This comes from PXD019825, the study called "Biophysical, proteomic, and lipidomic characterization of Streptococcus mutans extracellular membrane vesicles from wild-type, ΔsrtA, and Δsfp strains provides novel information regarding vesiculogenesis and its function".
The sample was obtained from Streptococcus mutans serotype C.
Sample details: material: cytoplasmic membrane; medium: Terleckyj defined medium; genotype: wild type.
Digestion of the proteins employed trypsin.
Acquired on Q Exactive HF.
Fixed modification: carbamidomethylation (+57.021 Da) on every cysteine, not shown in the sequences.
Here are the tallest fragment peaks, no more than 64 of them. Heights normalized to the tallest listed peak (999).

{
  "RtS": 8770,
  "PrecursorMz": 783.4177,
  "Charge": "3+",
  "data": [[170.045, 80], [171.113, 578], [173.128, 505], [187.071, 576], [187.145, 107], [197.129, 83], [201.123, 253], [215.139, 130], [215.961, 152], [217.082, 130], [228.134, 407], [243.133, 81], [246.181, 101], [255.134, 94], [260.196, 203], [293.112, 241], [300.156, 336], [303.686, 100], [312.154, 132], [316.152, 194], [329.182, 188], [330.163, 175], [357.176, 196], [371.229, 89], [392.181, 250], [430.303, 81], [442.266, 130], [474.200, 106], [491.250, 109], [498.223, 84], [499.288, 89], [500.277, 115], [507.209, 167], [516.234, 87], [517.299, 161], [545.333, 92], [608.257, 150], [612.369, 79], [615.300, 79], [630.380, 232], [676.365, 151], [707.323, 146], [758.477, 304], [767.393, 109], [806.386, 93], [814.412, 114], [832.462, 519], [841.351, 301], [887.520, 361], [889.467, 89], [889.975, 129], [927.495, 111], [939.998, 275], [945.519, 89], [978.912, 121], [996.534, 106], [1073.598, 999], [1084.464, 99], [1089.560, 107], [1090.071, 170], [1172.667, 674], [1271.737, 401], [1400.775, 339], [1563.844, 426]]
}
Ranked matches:
* GLGELTDVYEVVWEKLQELK (very strong, 99%)
PTMs: none | Formula: C108H170N24O34 | Error: +0.1 ppm | Matched intensity: 69% | From protein: Phosphoribosylaminoimidazole-succinocarboxamide synthase (purC, Q8DWL6) | Observed mass: 2347.231 Da | Order taken from the database: G1-L2, D7-V8, Q17-E18, L19-K20
Ion assignments:
260.196	y2
517.299	y4
630.380	y5
758.477	y6
887.520	y7
1073.598	y8
1172.667	y9
1271.737	y10
1400.775	y11
1563.844	y12
889.467	y14++
939.998	y15++
996.534	y16++
1089.560	y18++
171.113	b2
228.134	b3
357.176	b4
371.229	y3-H2O
499.288	y4-H2O
612.369	y5-H2O
767.393	b8-H2O
329.182	a4
187.071	int(GE)
187.145	int(LT-CO)
197.129	int(LT-H2O)
215.139	int(LT)
217.082	int(TD)
243.133	int(EL)
293.112	int(YE)
300.156	int(LGE)
312.154	int(LTD-H2O)
316.152	int(TDV)
330.163	int(LTD)
392.181	int(VYE)
491.250	int(VYEV)
507.209	int(DVYE)
889.975	y14++ isotope